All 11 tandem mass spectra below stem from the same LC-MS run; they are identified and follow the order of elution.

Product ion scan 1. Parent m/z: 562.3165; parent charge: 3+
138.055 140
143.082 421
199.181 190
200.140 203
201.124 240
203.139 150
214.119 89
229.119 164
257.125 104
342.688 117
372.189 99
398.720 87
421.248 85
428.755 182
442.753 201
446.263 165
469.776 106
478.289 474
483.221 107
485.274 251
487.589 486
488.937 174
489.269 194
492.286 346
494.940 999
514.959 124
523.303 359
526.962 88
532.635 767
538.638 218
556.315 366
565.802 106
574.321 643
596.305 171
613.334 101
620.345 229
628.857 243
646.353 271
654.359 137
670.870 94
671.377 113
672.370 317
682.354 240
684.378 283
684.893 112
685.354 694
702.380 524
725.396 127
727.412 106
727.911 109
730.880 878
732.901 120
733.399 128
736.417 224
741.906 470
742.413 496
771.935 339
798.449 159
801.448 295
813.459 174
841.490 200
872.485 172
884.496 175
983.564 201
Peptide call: AAAKSKAGQAVQGAKDLA
Certainty: 0.99
Intensity explained: 55% | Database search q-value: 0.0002 | Residues whose order the peaks leave open: K6-Q9, G13-A14, K15-D16
Ion assignments: 203.14 y(2), 446.26 y(4), 574.32 y(6), 702.38 y(7), 801.45 y(8), 872.49 y(9), 628.86 y(13)(2+), 672.37 y(14)(2+), 736.42 y(15)(2+), 771.94 y(16)(2+), 514.96 y(16)(3+), 538.64 y(17)(3+), 143.08 b(2), 214.12 b(3), 813.46 b(9), 884.50 b(10), 442.75 b(10)(2+), 983.56 b(11), 492.29 b(11)(2+), 556.32 b(12)(2+), 620.35 b(14)(2+), 741.91 b(16)(2+), 798.45 b(17)(2+), 685.35 y(7)-17, 342.69 y(7)-18(2+), 727.41 y(15)-18(2+), 398.72 b(9)-17(2+), 732.90 b(16)-18(2+), 733.40 b(16)-17(2+), 200.14 AK internal, 201.12 DL-28 internal, 229.12 DL internal, 257.13 AGQ internal, 372.19 GAKD internal, 727.91 y(15)-18(2+) 13C, 742.41 b(16)(2+) 13C

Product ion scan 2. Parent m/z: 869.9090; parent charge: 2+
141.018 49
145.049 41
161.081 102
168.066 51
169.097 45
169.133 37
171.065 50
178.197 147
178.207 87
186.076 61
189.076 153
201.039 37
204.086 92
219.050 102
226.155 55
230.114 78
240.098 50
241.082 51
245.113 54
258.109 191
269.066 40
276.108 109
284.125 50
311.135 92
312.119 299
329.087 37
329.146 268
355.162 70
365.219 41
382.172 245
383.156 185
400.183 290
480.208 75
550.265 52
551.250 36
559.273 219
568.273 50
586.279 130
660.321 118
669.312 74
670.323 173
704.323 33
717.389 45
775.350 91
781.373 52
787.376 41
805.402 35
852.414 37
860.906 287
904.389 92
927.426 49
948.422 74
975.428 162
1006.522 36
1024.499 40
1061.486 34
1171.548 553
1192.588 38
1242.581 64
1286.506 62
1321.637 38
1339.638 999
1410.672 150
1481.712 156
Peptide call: QEAAPAPVAEDTPKGEE
Certainty: 0.99
Intensity explained: 74% | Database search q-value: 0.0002 | Residues whose order the peaks leave open: Q1-E2, P7-V8, P13-E17
Ion assignments: 559.27 y(5), 660.32 y(6), 775.35 y(7), 904.39 y(8), 975.43 y(9), 1171.55 y(11), 586.28 y(11)(2+), 1242.58 y(12), 1339.64 y(13), 670.32 y(13)(2+), 1410.67 y(14), 1481.71 y(15), 258.11 b(2), 329.15 b(3), 400.18 b(4), 568.27 b(6), 1321.64 y(13)-18, 240.10 b(2)-18, 241.08 b(2)-17, 311.14 b(3)-18, 312.12 b(3)-17, 382.17 b(4)-18, 383.16 b(4)-17, 480.21 b(5)-17, 550.27 b(6)-18, 551.25 b(6)-17, 1061.49 b(11)-18, 787.38 b(16)-18(2+), 230.11 a(2), 860.91 parent-18(2+), 169.10 AP internal, 226.16 PK internal, 365.22 PAPV internal

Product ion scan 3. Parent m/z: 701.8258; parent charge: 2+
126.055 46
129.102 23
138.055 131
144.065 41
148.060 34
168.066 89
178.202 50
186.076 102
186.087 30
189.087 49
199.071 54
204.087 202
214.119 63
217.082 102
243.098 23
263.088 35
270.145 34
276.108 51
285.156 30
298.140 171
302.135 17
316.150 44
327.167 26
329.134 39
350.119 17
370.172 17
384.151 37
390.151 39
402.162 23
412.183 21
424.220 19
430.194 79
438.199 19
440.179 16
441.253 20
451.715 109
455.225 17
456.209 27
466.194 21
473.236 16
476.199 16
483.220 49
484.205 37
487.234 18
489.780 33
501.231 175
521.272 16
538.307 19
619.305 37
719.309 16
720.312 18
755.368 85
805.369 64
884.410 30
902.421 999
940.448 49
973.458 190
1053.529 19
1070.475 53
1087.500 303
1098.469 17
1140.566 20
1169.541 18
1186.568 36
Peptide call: DTVNAPGERISDE
Certainty: 0.99
Intensity explained: 69% | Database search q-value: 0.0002 | Residues whose order the peaks leave open: D1-T2, G7-E8
Ion assignments: 148.06 y(1), 263.09 y(2), 350.12 y(3), 619.31 y(5), 805.37 y(7), 902.42 y(8), 451.72 y(8)(2+), 973.46 y(9), 487.23 y(9)(2+), 1087.50 y(10), 1186.57 y(11), 217.08 b(2), 316.15 b(3), 430.19 b(4), 501.23 b(5), 940.45 b(9), 1053.53 b(10), 1140.57 b(11), 884.41 y(8)-18, 1070.48 y(10)-17, 1169.54 y(11)-17, 199.07 b(2)-18, 298.14 b(3)-18, 412.18 b(4)-18, 483.22 b(5)-18, 484.21 b(5)-17, 189.09 a(2), 473.24 a(5), 186.09 NA internal, 214.12 VN internal, 285.16 VNA internal

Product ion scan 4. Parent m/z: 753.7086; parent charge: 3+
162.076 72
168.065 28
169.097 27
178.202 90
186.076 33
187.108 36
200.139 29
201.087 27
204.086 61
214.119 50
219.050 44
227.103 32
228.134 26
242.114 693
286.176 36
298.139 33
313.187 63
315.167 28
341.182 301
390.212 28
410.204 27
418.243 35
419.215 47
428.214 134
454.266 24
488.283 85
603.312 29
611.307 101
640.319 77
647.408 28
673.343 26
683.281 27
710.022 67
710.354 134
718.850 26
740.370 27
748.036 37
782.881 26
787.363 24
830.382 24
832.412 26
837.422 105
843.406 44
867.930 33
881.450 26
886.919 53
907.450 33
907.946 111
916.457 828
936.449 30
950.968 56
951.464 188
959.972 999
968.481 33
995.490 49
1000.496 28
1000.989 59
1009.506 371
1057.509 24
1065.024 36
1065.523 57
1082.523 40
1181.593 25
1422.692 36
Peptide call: [+42.0106]-AQVSPAVQREAENPHDNNLK
Certainty: 0.99
Intensity explained: 79% | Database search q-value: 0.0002 | Residues whose order the peaks leave open: A1-Q2, R9-E12, N17-K20
Ion assignments: 488.28 y(4), 603.31 y(5), 740.37 y(6), 837.42 y(7), 419.22 y(7)(2+), 951.46 y(8), 718.85 y(12)(2+), 782.88 y(13)(2+), 832.41 y(14)(2+), 867.93 y(15)(2+), 916.46 y(16)(2+), 959.97 y(17)(2+), 640.32 y(17)(3+), 1009.51 y(18)(2+), 673.34 y(18)(3+), 242.11 b(2), 341.18 b(3), 428.21 b(4), 1422.69 b(13), 907.45 y(16)-18(2+), 907.95 y(16)-17(2+), 950.97 y(17)-18(2+), 1000.50 y(18)-18(2+), 1000.99 y(18)-17(2+), 1065.02 y(19)-17(2+), 410.20 b(4)-18, 214.12 a(2), 313.19 a(3), 748.04 parent-17(3+), 169.10 PA internal, 187.11 VS internal, 200.14 QV-28 internal, 201.09 EA internal, 228.13 QV internal, 315.17 QVS internal, 1065.52 y(19)-17(2+) 13C

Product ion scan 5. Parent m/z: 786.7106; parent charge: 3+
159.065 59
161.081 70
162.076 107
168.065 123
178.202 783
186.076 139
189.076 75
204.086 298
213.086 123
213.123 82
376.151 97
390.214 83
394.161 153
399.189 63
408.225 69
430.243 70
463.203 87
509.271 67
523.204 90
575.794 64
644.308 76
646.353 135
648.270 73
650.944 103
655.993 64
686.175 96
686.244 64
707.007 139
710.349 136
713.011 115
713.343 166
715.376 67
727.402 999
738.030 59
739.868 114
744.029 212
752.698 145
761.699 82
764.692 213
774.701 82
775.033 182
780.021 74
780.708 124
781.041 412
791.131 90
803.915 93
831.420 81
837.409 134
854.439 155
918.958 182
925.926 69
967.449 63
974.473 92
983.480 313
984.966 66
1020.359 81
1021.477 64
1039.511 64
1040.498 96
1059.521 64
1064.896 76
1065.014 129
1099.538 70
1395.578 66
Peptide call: [+42.0106]-STYEQTKEQAGQKAQETKGFG
Certainty: 0.90
Intensity explained: 23% | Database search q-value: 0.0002 | Residues whose order the peaks leave open: S1-Y3, E8-A10, G11-K13, A14-E16, K18-G21
Ion assignments: 408.23 y(4), 509.27 y(5), 837.41 y(8), 575.79 y(11)(2+), 739.87 y(14)(2+), 803.92 y(15)(2+), 854.44 y(16)(2+), 394.16 b(3), 523.20 b(4), 390.21 y(4)-18, 974.47 y(18)-17(2+), 213.09 b(2)-18, 376.15 b(3)-18, 967.45 b(17)-17(2+), 1059.52 b(19)-18(2+), 780.71 parent-18(3+), 781.04 parent-17(3+)

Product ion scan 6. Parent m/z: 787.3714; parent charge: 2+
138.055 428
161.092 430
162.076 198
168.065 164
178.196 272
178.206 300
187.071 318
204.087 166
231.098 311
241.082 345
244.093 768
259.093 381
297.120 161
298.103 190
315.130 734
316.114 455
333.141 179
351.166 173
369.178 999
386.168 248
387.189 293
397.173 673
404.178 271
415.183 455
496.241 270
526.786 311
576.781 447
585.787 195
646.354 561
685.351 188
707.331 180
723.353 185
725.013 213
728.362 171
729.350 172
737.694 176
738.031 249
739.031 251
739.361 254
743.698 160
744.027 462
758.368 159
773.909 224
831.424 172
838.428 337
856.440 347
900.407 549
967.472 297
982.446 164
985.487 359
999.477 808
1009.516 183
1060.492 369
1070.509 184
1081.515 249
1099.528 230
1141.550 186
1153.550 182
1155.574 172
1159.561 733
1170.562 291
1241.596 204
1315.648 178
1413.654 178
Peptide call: EEGVVDKVENAAGDAA
Certainty: 0.99
Intensity explained: 56% | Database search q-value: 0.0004 | Residues whose order the peaks leave open: D6-V8, G13-D14
Ion assignments: 161.09 y(2), 333.14 y(4), 404.18 y(5), 1060.49 y(11), 1159.56 y(12), 1315.65 y(14), 259.09 b(2), 316.11 b(3), 415.18 b(4), 856.44 b(8), 985.49 b(9), 1099.53 b(10), 1170.56 b(11), 585.79 b(11)(2+), 1241.60 b(12), 1413.65 b(14), 707.33 b(14)(2+), 315.13 y(4)-18, 386.17 y(5)-18, 1141.55 y(12)-18, 241.08 b(2)-18, 298.10 b(3)-18, 397.17 b(4)-18, 496.24 b(5)-18, 739.36 b(7)-18, 838.43 b(8)-18, 967.47 b(9)-18, 1081.52 b(10)-18, 576.78 b(11)-18(2+), 231.10 a(2), 387.19 a(4), 187.07 EG internal, 244.09 EN internal

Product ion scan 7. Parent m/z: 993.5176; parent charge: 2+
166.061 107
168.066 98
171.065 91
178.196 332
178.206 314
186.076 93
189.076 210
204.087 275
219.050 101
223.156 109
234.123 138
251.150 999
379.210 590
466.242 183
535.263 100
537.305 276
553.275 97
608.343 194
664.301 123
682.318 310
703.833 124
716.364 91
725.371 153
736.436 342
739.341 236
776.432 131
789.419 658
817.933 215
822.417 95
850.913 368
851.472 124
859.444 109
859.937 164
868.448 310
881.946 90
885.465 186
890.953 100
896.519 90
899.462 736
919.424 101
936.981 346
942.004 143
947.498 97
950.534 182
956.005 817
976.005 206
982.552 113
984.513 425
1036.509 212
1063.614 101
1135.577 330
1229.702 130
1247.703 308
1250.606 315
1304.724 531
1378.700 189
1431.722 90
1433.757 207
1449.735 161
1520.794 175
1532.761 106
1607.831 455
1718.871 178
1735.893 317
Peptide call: LHQSSEGPSLVDKAKGYLG
Certainty: 0.99
Intensity explained: 77% | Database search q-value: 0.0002 | Residues whose order the peaks leave open: P8-S9
Ion assignments: 537.31 y(5), 608.34 y(6), 736.44 y(7), 851.47 y(8), 950.53 y(9), 1063.61 y(10), 1247.70 y(12), 1304.72 y(13), 1433.76 y(14), 1520.79 y(15), 1607.83 y(16), 1735.89 y(17), 868.45 y(17)(2+), 936.98 y(18)(2+), 251.15 b(2), 379.21 b(3), 466.24 b(4), 553.28 b(5), 682.32 b(6), 739.34 b(7), 1036.51 b(10), 1135.58 b(11), 1250.61 b(12), 1378.70 b(13), 1449.74 b(14), 725.37 b(14)(2+), 789.42 b(15)(2+), 817.93 b(16)(2+), 899.46 b(17)(2+), 956.01 b(18)(2+), 1229.70 y(12)-18, 1718.87 y(17)-17, 859.44 y(17)-18(2+), 859.94 y(17)-17(2+), 535.26 b(5)-18, 664.30 b(6)-18, 1431.72 b(14)-18, 716.36 b(14)-18(2+), 890.95 b(17)-17(2+), 947.50 b(18)-17(2+), 223.16 a(2), 984.51 parent-18(2+)

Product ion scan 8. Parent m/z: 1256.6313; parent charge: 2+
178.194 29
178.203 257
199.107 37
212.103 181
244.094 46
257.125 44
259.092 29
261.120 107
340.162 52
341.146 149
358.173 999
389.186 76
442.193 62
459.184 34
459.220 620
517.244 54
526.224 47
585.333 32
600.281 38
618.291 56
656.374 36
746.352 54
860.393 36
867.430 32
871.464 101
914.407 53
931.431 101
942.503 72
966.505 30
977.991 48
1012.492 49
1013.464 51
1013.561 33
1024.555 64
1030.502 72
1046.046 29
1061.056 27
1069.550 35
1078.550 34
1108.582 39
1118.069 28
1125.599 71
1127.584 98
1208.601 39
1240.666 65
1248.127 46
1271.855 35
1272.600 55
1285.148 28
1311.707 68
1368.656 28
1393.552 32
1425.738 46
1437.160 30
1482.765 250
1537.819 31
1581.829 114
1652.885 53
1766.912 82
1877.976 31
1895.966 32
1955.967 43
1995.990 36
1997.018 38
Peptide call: M[+15.9949]LQQTQNAVGNALNAAKNAVTPNQ
Certainty: 0.99
Intensity explained: 79% | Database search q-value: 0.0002 | Residues whose order the peaks leave open: M1-Q3, N14-A15, K17-A19, N23-Q24
Ion assignments: 261.12 y(2), 358.17 y(3), 459.22 y(4), 871.46 y(8), 942.50 y(9), 1127.58 y(11), 1240.67 y(12), 1311.71 y(13), 1425.74 y(14), 1482.77 y(15), 1581.83 y(16), 1652.89 y(17), 1766.91 y(18), 389.19 b(3), 517.24 b(4), 618.29 b(5), 746.35 b(6), 860.39 b(7), 931.43 b(8), 1030.50 b(9), 1272.60 b(12), 977.99 b(19)(2+), 244.09 y(2)-17, 340.16 y(3)-18, 341.15 y(3)-17, 442.19 y(4)-17, 600.28 b(5)-18, 867.43 b(8)-64, 914.41 b(8)-17, 966.51 b(9)-64, 1012.49 b(9)-18, 1013.46 b(9)-17, 1208.60 b(12)-64, 1368.66 b(13)-17, 1118.07 b(22)-17(2+), 1248.13 parent-17(2+), 199.11 TP internal, 212.10 PN internal, 257.13 QQ internal

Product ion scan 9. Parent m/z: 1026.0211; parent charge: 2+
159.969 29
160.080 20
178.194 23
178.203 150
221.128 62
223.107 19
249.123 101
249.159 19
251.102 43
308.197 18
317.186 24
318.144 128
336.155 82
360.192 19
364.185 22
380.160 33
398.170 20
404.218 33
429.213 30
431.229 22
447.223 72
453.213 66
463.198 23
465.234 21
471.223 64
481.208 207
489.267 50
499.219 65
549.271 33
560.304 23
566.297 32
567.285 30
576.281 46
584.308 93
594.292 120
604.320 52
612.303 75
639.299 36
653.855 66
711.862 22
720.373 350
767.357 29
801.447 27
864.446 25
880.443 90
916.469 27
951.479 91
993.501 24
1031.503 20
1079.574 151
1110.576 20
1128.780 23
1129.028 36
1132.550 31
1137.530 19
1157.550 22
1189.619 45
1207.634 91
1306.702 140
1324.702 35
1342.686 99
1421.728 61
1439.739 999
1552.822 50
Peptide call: TFSYLPPLTDDQIAKQVD
Certainty: 0.99
Intensity explained: 64% | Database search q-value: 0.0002 | Residues whose order the peaks leave open: T1-F2, P7-L8, Q12-I13, K15-D18
Ion assignments: 489.27 y(4), 560.30 y(5), 801.45 y(7), 916.47 y(8), 1031.50 y(9), 1132.55 y(10), 1342.69 y(12), 1439.74 y(13), 720.37 y(13)(2+), 1552.82 y(14), 249.12 b(2), 336.16 b(3), 499.22 b(4), 612.30 b(5), 1421.73 y(13)-18, 711.86 y(13)-17(2+), 318.14 b(3)-18, 481.21 b(4)-18, 594.29 b(5)-18, 221.13 a(2), 471.22 a(4), 584.31 a(5), 223.11 SY-28 internal, 251.10 SY internal, 308.20 LPP internal, 364.19 SYL internal, 380.16 FSY-18 internal, 398.17 FSY internal, 639.30 PPLTDD internal

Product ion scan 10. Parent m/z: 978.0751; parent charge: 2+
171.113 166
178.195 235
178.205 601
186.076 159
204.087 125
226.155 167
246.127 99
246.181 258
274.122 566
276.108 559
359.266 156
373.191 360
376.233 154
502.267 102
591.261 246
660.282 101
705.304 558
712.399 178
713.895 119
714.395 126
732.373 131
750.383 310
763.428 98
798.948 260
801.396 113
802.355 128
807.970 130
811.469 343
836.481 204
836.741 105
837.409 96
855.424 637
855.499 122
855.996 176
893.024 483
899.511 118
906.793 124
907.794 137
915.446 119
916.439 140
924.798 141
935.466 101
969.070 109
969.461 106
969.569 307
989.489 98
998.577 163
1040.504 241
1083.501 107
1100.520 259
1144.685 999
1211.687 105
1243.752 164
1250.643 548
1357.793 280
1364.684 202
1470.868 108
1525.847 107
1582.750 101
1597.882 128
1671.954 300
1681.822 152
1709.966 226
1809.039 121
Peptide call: AVLGGSLNVPFRLGSGALVK
Certainty: 0.99
Intensity explained: 36% | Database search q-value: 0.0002 | Residues whose order the peaks leave open: A1-V2, G5-S6, P10-R12, L13-G16
Ion assignments: 246.18 y(2), 359.27 y(3), 1144.69 y(11), 1243.75 y(12), 1357.79 y(13), 1470.87 y(14), 807.97 y(16)(2+), 1671.95 y(17), 836.48 y(17)(2+), 893.02 y(18)(2+), 171.11 b(2), 712.40 b(8), 811.47 b(9), 1211.69 b(12), 1525.85 b(16), 763.43 b(16)(2+), 798.95 b(17)(2+), 1709.97 b(18), 1809.04 b(19), 969.07 parent-18(2+), 969.57 parent-17(2+)

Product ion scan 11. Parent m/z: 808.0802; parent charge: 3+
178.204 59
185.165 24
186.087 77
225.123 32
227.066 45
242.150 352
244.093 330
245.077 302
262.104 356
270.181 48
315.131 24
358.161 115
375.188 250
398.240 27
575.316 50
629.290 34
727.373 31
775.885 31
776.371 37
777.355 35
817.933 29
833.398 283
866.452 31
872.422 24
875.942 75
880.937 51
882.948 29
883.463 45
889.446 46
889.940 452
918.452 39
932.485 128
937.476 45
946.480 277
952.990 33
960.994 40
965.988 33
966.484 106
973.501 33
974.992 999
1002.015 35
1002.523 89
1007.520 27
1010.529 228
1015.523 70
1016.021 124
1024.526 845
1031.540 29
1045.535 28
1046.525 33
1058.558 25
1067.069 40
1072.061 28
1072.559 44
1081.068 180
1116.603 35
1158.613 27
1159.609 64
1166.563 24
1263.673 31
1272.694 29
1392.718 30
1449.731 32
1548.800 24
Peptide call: GQEGKEFLLYRNDDLLGVLQD
Certainty: 0.99
Intensity explained: 79% | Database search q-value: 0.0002 | Residues whose order the peaks leave open: G1-Q2, G4-E6, F7-L8, Y10-D13, Q20-D21
Ion assignments: 262.10 y(2), 375.19 y(3), 186.09 b(2), 315.13 b(3), 629.29 b(6), 889.45 b(8), 1002.52 b(9), 775.89 b(13)(2+), 833.40 b(14)(2+), 889.94 b(15)(2+), 946.48 b(16)(2+), 974.99 b(17)(2+), 1024.53 b(18)(2+), 1081.07 b(19)(2+), 244.09 y(2)-18, 245.08 y(2)-17, 358.16 y(3)-17, 952.99 y(16)-18(2+), 872.42 b(8)-17, 880.94 b(15)-18(2+), 937.48 b(16)-18(2+), 965.99 b(17)-18(2+), 966.48 b(17)-17(2+), 1015.52 b(18)-18(2+), 1016.02 b(18)-17(2+), 1072.06 b(19)-18(2+), 1072.56 b(19)-17(2+), 242.15 LQ internal, 270.18 LGV internal, 398.24 GVLQ internal

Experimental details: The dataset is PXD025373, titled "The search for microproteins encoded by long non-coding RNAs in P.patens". Organism: Physcomitrium patens. Peptidomic mass spectrometry of the moss Physcomitrella patens was used to validate translation of small open reading frames predicted in long non-coding RNAs. Endogenous peptide extraction as described previously; LC-MS/MS on a Q Exactive HF. Experimental condition: material: gametophore; extract: endogenous peptides. Was there a digestion step? No, the peptides were measured without protease treatment. Instrument: Q Exactive HF; fragmentation: HCD.